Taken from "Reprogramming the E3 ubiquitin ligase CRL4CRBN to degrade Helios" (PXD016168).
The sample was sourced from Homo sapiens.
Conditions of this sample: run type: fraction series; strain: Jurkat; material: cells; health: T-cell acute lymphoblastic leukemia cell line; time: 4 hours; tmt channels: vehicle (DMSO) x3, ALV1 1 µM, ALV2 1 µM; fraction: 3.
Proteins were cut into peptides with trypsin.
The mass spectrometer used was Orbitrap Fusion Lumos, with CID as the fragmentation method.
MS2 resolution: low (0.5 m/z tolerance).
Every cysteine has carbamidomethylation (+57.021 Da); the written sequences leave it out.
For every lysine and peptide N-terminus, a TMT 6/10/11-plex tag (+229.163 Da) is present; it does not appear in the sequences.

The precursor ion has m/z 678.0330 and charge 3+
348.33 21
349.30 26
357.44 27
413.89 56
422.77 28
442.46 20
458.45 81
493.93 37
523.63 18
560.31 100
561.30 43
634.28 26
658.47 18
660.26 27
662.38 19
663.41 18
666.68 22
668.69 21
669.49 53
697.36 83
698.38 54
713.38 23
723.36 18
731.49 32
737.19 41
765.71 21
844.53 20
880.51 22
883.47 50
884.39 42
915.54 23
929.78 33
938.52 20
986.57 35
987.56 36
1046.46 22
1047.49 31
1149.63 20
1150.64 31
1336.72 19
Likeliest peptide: EAVTTIAAYWHGTQVR (very strong, 99%)
Elemental formula: C89[13C]4H143N24[15N]O26; Precursor error: +1.5 ppm; Bonds covered: 9 of 15; Source protein: Isoform 2 of Unconventional myosin-Ib (MYO1B, O43795-2); Location: 781-796; Precursor neutral mass: 2031.077 Da; Stretches of unproven order: E1-T5, T13-V15
Ions assigned: y6^2+ = 349.30, b6^2+ = 422.77, y7^2+ = 442.46, b7^2+ = 458.45, b8^2+ = 493.93, y8^2+ = 523.63, y5 = 560.31, y5 iso1 = 561.30, b10^2+ = 668.69, y6 = 697.36, b5-H2O = 713.38, b5 = 731.49, b11^2+ = 737.19, b12^2+ = 765.71, b6 = 844.53, y7 = 883.47, b7 = 915.54, b15^2+ = 929.78, b8 = 986.57, y8 = 1046.46, b9 = 1149.63